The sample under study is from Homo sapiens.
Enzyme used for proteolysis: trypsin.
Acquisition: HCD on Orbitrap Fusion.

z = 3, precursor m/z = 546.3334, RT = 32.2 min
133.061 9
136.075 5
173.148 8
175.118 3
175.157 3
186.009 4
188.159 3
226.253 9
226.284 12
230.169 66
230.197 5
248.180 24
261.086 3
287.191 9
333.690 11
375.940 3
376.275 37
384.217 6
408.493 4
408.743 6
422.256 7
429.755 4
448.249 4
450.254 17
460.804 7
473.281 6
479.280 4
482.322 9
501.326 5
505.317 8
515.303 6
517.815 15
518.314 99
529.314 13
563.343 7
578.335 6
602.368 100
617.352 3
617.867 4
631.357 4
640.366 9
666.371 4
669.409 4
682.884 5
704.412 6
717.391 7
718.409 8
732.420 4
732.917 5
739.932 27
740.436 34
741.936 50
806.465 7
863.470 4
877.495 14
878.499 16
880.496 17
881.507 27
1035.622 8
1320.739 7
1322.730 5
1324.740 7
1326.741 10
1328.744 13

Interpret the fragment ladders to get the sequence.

Precursor m/z = 546.3334, charge = 3+, neutral mass = 1635.978 Da.

In the y series, reading runs from the C-terminus and begins at water plus a proton (19.018):
y1 376.275: +357.257 = K(+229.16)
y2 505.317: +129.042 = E
y3 602.368: +97.051 = P
y4 717.391: +115.023 = D
From the last y ion to the whole peptide (MH+): 919.59 = an open gap

The b series goes from the N-terminus, and its starting value is a proton (1.007):
b1 287.191: +286.184 = G with the terminal +229.16
b2 450.254: +163.063 = Y
b3 563.343: +113.089 = L/I
b5 1035.622: +472.279 = a gap, perhaps D + K(+229.16)
Gap between the last b ion and the whole peptide (MH+, less water): 583.35 = an open gap

Given the precursor mass, the b ion at 563.343 and the y ion at 717.391 break bonds that are 357.26 apart: K(+229.16)

The matched peptide reads (tmt)-GYLK(tmt)DPEK(tmt) and has a calculated mass of 1635.980 Da. Note that the steps do not separate L from I.

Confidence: high
Matched peaks:
* 376.275 = y1
* 505.317 = y2
* 602.368 = y3
* 717.391 = y4
* 287.191 = b1
* 450.254 = b2
* 563.343 = b3
* 460.804 = b4^2+
* 1035.622 = b5
* 518.314 = b5^2+
* 631.357 = b7^2+
* 529.314 = y5-NH3^2+
* 422.256 = a2
* 136.075 = Imm-Y
* 230.169 = tag ion